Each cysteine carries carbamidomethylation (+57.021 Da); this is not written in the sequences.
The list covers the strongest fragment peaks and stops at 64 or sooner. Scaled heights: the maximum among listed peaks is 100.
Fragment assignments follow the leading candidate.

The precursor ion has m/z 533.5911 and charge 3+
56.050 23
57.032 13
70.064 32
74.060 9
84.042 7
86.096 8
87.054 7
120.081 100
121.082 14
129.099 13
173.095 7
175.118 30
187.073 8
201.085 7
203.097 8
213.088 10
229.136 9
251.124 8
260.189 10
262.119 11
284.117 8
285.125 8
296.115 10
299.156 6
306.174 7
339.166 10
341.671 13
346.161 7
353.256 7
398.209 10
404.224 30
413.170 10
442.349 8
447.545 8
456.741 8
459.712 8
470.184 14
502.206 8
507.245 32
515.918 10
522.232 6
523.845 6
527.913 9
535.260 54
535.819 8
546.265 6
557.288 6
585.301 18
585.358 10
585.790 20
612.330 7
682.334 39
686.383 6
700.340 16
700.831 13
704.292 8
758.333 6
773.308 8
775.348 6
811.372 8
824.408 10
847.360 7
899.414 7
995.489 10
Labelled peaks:
y1 175.118
y3 404.224
y4 535.260
y5 682.334
y5 2+ 341.671
y7 824.408
b2 262.119
b7-NH3 758.333
b9-H2O 899.414
parent-NH3 3+ 527.913
internal DA 187.073
internal PD 213.088
imm(P) 70.064
imm(T) 74.060
imm(L/I) 86.096
imm(N) 87.054
imm(F) 120.081
First choice: FNLSTPDAAFMTQR
Est. probability: 90%
PTMs: none
Elemental formula: C70H107N19O22S
Intensity explained: 45%
Cleavages seen: 6 of 13
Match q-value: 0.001
From protein: ABC transporter substrate-binding protein (oppA, I3R5P9)
Species: Haloferax mediterranei
Order taken from the database: F1-N2, L3-D7, T12-Q13

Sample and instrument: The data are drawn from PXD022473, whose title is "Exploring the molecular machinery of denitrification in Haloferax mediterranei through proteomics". Material from Haloferax mediterranei ATCC 33500 was analysed. Recorded for this sample: strain: R-4 (ATCC 33500); material: membrane fraction (detergent micelles); genotype: wild type; treatment: anaerobic with 50 mM nitrate (denitrifying); time: 6 days anaerobic incubation; medium: 20% salt water with 0.5% yeast extract; extract: Triton X-100 solubilised membrane proteins; method: reversed-phase peptide LC, positive ESI QTOF, Auto MS/MS. Protein digestion was performed with trypsin. Fragmentation by CID.